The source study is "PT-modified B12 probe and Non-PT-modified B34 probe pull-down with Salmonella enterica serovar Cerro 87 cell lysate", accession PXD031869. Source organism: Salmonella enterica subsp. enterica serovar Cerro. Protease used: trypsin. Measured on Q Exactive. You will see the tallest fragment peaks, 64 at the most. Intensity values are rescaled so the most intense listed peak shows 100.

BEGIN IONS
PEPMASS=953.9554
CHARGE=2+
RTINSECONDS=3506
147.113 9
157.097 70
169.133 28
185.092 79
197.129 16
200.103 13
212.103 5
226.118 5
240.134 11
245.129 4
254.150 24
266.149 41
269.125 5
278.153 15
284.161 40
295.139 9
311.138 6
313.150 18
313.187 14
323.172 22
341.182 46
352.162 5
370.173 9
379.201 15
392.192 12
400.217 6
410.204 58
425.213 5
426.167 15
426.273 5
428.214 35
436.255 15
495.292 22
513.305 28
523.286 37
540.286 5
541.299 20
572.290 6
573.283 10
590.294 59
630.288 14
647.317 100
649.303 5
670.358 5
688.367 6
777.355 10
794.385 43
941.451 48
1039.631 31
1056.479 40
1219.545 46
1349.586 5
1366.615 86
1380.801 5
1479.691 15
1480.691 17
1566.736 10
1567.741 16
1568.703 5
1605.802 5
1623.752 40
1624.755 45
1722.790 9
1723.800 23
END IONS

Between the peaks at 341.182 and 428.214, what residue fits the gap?
The residue matching the gap of 87.032 is serine (S), residue mass 87.032.

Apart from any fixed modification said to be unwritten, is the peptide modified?
No modifications to list.

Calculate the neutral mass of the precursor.
Subtract 1.00728 from the m/z and multiply the result by 2: 1905.896 Da.

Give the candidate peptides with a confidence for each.
SPVGSIFYDFFGPNTMK
Posterior probability: 0.99

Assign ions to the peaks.
147.113 → y1+
157.097 → a2+
169.133 → int PV-CO
185.092 → b2+
197.129 → int PV
212.103 → int PN
254.150 → int PVG
266.149 → b3-H2O+
269.125 → int GPN
278.153 → y2+
284.161 → b3+
295.139 → int PNT-H2O
311.138 → int FY
313.150 → int PNT
323.172 → b4-H2O+
341.182 → b4+
370.173 → int GPNT
379.201 → y3+
400.217 → a5+
410.204 → b5-H2O+
426.167 → int FYD
428.214 → b5+
513.305 → a6+
523.286 → b6-H2O+
541.299 → b6+
572.290 → y5-H2O+
590.294 → y5+
630.288 → y6-NH3+
647.317 → y6+
670.358 → b7-H2O+
688.367 → b7+
777.355 → y7-NH3+
794.385 → y7+
941.451 → y8+
1056.479 → y9+
1219.545 → y10+
1349.586 → y11-NH3+
1366.615 → y11+
1479.691 → y12+
1480.691 → y12+ isotope
1566.736 → y13+
1567.741 → y13+ isotope
1623.752 → y14+
1624.755 → y14+ isotope
Likely co-fragmented peptide: AQILQQAGTSVLAQANQVPQNVLSLLR, 3+, precursor 954.21. Ions: b2+ 200.103, b3+ 313.187, b4+ 426.273, y9+ 1039.631, y12+ 1380.801